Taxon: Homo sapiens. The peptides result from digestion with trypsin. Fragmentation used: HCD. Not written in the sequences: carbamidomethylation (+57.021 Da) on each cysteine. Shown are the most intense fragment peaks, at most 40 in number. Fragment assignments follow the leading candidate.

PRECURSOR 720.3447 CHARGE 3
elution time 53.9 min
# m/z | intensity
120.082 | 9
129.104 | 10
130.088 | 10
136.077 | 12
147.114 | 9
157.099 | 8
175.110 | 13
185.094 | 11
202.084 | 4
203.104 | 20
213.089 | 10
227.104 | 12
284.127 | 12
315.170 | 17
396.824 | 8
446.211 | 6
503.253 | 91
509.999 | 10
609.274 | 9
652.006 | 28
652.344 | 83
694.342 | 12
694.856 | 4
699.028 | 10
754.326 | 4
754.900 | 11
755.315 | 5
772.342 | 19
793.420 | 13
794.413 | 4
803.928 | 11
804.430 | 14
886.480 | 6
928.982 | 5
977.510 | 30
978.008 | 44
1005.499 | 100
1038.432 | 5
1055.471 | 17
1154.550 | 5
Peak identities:
y1 +K 147.11
y6 793.42
y8 +PD 1005.50
y8^2 503.25
y12^2 694.34
b2 +NS 202.08
b3 +L 315.17
b4 +M 446.21
b5 +Y 609.27
b6 +Y 772.34
y1-H2O 129.10
y1-NH3 130.09
b6-H2O 754.33
b6-NH3 755.32
b9-NH3 1038.43
internal GV 157.10
internal PD-CO 185.09
internal PD 213.09
internal PE 227.10
internal PEG 284.13
F immonium 120.08
Y immonium 136.08
Assignment: NSLMYYPEGVPDEEQLFK [secure, 99%]
PTMs: none
Calculated mass: 2157.9929 Da
Error: +9.0 ppm
Share of listed intensity explained: 54%
Precursor neutral mass: 2158.012 Da